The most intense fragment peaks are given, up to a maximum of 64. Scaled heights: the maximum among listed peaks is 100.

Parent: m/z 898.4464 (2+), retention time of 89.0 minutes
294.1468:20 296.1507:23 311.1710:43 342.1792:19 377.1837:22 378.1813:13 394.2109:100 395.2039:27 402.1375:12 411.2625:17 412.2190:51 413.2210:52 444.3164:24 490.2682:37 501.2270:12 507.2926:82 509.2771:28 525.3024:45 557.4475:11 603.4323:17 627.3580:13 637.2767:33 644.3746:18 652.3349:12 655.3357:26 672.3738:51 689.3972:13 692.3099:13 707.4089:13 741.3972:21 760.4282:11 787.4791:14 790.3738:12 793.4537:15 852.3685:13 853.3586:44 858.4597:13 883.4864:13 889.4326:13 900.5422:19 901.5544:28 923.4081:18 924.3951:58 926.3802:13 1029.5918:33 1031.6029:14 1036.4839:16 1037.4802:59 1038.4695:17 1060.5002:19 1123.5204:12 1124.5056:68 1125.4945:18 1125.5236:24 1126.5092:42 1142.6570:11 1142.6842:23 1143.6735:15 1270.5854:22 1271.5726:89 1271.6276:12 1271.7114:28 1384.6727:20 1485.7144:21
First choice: NPVTIFSLATN[+0.9840]EM[+15.9949]WR (0.90); NPVTIFSLATN[+0.9840]EMW[+15.9949]R (0.05)
These differ only in where the modification sits.
Modifications: deamidation on N11 and oxidation on M13; Chemical formula: C80H122N20O25S; Theoretical neutral mass: 1794.8611 Da; Precursor error: +9.6 ppm; Intensity explained: 52%; Cleavages seen: 8 of 14; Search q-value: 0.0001; From protein: Single-stranded DNA-binding protein, mitochondrial (SSBP1, Q04837); Location: 52-66; Taxon: Homo sapiens
Identified fragments (best match): y4 = 637.28, y6 = 853.36, y7 = 924.40, y8 = 1037.48, y9 = 1124.51, y10 = 1271.57, y11 = 1384.67, y12 = 1485.71, b3 = 311.17, b4 = 412.22, b5 = 525.30, b6 = 672.37, b3-NH3 = 294.15, b4-H2O = 394.21, b5-H2O = 507.29, b6-NH3 = 655.34, b7-H2O = 741.40, b12-NH3 = 1271.63, a6 = 644.37, precursor-H2O++ = 889.43, int(PVTI) = 411.26

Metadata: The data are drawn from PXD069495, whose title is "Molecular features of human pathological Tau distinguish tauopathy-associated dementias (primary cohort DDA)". The sample was sourced from Homo sapiens. Conditions of this sample: material: cerebral cortex; clinical group: chronic traumatic encephalopathy; extract: sarkosyl-insoluble fraction. Digestion of the proteins employed trypsin. Acquisition was done on timsTOF Pro.